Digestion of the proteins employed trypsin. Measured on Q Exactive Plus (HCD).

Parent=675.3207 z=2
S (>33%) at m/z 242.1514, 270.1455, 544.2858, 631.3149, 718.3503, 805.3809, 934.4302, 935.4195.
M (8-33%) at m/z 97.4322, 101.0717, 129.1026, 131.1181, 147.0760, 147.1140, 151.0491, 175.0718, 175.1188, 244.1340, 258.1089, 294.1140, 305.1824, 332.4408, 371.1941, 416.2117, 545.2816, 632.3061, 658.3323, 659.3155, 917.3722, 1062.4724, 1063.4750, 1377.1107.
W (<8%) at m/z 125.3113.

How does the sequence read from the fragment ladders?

The precursor at m/z 675.3207, charge 2+, has a neutral mass of 1348.627 Da.

In the y series, reading runs from the C-terminus and begins at water plus a proton (19.018):
y1 175.1188: +156.1010 = R
y 544.2858: +369.1670 = a stretch of undetermined residues
y 631.3149: +87.0291 = S
y 718.3503: +87.0354 = S
y 805.3809: +87.0306 = S
y 934.4302: +129.0493 = E
y 1062.4724: +128.0422 = Q
The gap from the last y ion to the whole peptide (MH+) is 287.16, which corresponds to a stretch of undetermined residues

Reading from the N-terminal end, the b series starts at a proton (1.007):
b2 175.0718: +174.0645 = a gap that could be A + C, or S + S
b4 416.2117: +241.1399 = a gap that could be L/I + Q

Between the cleavages of b 175.0718 and y 1062.4724, by the precursor mass: 113.10 = L/I

Sequence with mass gaps: (174.0645 Da)LQESSS(369.1670 Da)R. Mass does not tell L from I, so L stands for either.

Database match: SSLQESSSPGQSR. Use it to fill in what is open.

The gap of 174.0645 is SS, calculated 174.064.
The gap of 369.1670 is PGQS, calculated 369.165.
The peptide's calculated mass is 1348.622 Da.

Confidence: 0.99
Identified fragments: 175.1188 y1, 544.2858 y5, 631.3149 y6, 718.3503 y7, 805.3809 y8, 934.4302 y9, 1062.4724 y10, 175.0718 b2, 416.2117 b4, 270.1455 b3-H2O, 147.0760 a2, 242.1514 internal LQ, 258.1089 internal QE, 371.1941 internal LQE, 101.0717 immonium Q, 1063.4750 y10 isotope